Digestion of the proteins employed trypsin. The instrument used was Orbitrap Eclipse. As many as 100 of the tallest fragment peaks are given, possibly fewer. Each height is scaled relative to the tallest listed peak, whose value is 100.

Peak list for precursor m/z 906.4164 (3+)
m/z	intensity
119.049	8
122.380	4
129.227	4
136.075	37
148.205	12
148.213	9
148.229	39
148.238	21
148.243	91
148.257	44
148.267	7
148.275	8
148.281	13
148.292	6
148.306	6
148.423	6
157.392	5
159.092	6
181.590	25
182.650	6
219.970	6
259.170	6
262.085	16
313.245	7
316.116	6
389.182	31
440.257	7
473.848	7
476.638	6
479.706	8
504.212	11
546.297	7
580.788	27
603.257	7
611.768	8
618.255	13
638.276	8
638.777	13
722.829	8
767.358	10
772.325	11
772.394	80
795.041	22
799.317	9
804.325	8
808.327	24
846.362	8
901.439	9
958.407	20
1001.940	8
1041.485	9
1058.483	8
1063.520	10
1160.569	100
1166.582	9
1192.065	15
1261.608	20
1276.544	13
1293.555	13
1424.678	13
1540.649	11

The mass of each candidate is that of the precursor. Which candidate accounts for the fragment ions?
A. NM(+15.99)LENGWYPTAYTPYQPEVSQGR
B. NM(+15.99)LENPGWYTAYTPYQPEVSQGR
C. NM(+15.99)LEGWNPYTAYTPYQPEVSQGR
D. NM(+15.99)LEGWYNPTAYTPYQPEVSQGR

It's B: NM(+15.99)LENPGWYTAYTPYQPEVSQGR. Matched fragment ions of the b and y series: 11 for A, 13 for B, 11 for C and 10 for D.

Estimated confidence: 0.99
Peak labels:
immonium Y: 136.08
immonium W: 159.09
b2: 262.09
int. PYQ: 389.18
b4: 504.21
y5: 546.30
y10^2: 580.79
b5: 618.26
b7: 772.33
y7: 772.39
b8: 958.41
y18-H2O^2: 1041.49
y9: 1063.52
y10: 1160.57
y11: 1261.61
b11: 1293.56
y12: 1424.68
b13-NH3: 1540.65